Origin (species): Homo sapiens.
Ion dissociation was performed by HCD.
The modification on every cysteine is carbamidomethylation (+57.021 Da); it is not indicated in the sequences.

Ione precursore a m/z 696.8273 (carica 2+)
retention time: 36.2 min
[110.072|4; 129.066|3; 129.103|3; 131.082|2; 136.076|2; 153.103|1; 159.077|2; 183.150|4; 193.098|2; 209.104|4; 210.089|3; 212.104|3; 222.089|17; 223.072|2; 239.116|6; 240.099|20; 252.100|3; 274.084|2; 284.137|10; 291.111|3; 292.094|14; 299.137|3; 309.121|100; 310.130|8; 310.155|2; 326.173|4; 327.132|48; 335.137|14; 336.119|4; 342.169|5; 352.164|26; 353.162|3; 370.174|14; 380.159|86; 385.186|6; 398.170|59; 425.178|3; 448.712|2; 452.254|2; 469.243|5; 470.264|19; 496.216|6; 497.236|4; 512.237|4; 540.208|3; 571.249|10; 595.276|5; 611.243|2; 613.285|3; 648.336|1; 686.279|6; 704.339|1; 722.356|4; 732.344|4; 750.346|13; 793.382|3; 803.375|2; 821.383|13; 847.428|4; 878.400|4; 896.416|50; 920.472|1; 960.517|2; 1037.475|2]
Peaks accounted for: 284.14 -> y3, 385.19 -> y4, 571.25 -> y6, 686.28 -> y7, 896.42 -> y9, 448.71 -> y9²⁺, 240.10 -> b2, 327.13 -> b3, 398.17 -> b4, 497.24 -> b5, 129.07 -> y2-H2O, 496.22 -> y5-H2O, 878.40 -> y9-H2O, 222.09 -> b2-H2O, 223.07 -> b2-NH3, 309.12 -> b3-H2O, 380.16 -> b4-H2O, 212.10 -> a2, 299.14 -> a3, 370.17 -> a4, 469.24 -> a5, 131.08 -> internal-SA-CO, 159.08 -> internal-SA, 209.10 -> internal-HA, 239.12 -> internal-TH, 310.16 -> internal-THA, 326.17 -> internal-PLD, 425.18 -> internal-GETH, 512.24 -> internal-PLDGE, 613.29 -> internal-PLDGET, 110.07 -> immonium H
Best hit: (-17.03)-QQSAVPLDGETHAG (confidence 99%)
Modified residues: cyclisation to pyroglutamate on the N-terminus; Theoretical neutral mass: 1391.6317 Da; Error: +6.0 ppm; Cleavages seen: 8 of 13; Order taken from the database: Q1-Q2, P6-L7, G9-E10, H12-G14